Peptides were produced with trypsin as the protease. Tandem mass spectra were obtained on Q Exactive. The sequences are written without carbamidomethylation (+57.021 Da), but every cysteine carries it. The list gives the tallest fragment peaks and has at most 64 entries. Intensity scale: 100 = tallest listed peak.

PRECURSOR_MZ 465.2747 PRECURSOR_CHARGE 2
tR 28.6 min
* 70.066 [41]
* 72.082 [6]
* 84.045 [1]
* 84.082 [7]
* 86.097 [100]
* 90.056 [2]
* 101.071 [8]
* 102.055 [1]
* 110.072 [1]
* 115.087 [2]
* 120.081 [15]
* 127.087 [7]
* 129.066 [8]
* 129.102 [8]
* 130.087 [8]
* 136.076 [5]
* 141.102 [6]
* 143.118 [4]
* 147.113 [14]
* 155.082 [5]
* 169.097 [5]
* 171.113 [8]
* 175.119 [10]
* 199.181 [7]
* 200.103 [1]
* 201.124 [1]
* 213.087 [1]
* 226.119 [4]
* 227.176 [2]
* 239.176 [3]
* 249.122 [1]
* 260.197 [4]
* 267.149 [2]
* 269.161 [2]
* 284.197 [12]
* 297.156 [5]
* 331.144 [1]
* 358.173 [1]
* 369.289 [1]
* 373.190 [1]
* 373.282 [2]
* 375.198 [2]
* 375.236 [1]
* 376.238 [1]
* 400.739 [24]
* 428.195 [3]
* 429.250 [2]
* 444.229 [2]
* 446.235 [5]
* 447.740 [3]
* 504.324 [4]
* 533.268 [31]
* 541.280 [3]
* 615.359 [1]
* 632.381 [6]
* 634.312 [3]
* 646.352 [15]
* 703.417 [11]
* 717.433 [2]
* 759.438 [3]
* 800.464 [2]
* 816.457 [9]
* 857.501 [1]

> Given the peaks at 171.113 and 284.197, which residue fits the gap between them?
Taking the difference yields 113.084, in agreement with leucine or isoleucine (L/I), residue mass 113.084.

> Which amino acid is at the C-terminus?
Arginine, i.e. R.

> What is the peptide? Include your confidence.
LGLISAAER, confident, 99%

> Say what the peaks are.
  84.045 imm E-H2O
  86.097 imm L/I
  102.055 imm E
  143.118 a2
  171.113 b2
  175.119 y1
  199.181 int(LI-CO)
  201.124 int(IS)
  227.176 int(LI)
  284.197 b3
  358.173 y3-NH3
  375.198 y3
  446.235 y4
  533.268 y5
  646.352 y6
  759.438 y7
  816.457 y8